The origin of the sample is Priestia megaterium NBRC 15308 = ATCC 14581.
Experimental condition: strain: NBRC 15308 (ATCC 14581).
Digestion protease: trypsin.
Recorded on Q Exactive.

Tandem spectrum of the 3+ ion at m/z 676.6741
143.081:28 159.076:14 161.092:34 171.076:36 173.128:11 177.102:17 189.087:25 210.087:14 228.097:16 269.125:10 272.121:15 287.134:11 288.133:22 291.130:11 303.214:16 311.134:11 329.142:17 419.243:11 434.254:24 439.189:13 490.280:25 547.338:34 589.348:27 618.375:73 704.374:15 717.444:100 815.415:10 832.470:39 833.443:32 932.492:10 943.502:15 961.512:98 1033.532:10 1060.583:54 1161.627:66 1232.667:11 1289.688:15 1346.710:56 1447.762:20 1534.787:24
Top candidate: TSTGFSTGGATVEDVALMRK
Confidence in the match: 99%
Molecular formula: C85H142N24O31S
Protein's organism: Priestia megaterium
Observed mass: 2027.000 Da
Order taken from the database: T1-S2, T3-F5, R19-K20
Fragment ions:
y2	303.214
y3	434.254
y4	547.338
y5	618.375
y6	717.444
y7	832.470
y8	961.512
y9	1060.583
y10	1161.627
y11	1232.667
y12	1289.688
y13	1346.710
y14	1447.762
y15	1534.787
b2	189.087
y8-H2O	943.502
b2-H2O	171.076
b3-H2O	272.121
b4-H2O	329.142
a2	161.092
internal-TG	159.076
internal-TGGA	287.134